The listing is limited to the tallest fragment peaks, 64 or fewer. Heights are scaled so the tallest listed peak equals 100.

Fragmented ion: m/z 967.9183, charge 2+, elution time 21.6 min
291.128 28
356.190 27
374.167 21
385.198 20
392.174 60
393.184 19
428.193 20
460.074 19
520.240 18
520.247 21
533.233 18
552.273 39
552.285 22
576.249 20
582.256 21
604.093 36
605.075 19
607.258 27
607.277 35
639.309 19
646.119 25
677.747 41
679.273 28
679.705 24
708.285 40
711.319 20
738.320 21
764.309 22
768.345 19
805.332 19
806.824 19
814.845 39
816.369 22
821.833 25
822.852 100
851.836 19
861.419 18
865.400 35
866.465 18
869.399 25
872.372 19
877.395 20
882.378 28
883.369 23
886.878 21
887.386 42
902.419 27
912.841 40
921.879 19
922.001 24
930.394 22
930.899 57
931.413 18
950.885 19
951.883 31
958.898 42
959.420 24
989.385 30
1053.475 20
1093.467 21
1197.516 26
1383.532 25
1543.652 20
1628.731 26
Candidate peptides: {"APNTPASGANGDGSMSQTQSG": "90%"}
Molecular formula: C74H119N25O34S; Theoretical neutral mass: 1933.8072 Da; Mass error: +7.7 ppm; Matched intensity: 24%; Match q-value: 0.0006; Protein: Protease 1 (P15636); Order not shown by the fragments: A1-A6, G8-D12, G13-S14, Q19-G21
Ions assigned:
| m/z | ion |
|---|---|
| 291.128 | y3 |
| 374.167 | y4-18 |
| 392.174 | y4 |
| 520.240 | y5 |
| 552.273 | b6 |
| 607.277 | y6 |
| 639.309 | b7 |
| 738.320 | y7 |
| 882.378 | y9 |
| 958.898 | parent-18^2 |
| 1053.475 | b12 |
| 1093.467 | b13-17 |
| 1197.516 | b14 |
| 1383.532 | y15 |
| 1543.652 | b17 |

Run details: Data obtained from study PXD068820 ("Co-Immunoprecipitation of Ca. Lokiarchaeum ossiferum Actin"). Organism: Candidatus Lokiarchaeum ossiferum. Sample conditions: material: formaldehyde-crosslinked cell lysate; treatment: anti-Lokiactin antibody pull-down; extract: immunoprecipitation, on-bead digest. Digestion enzyme: trypsin. Spectra were acquired on timsTOF HT.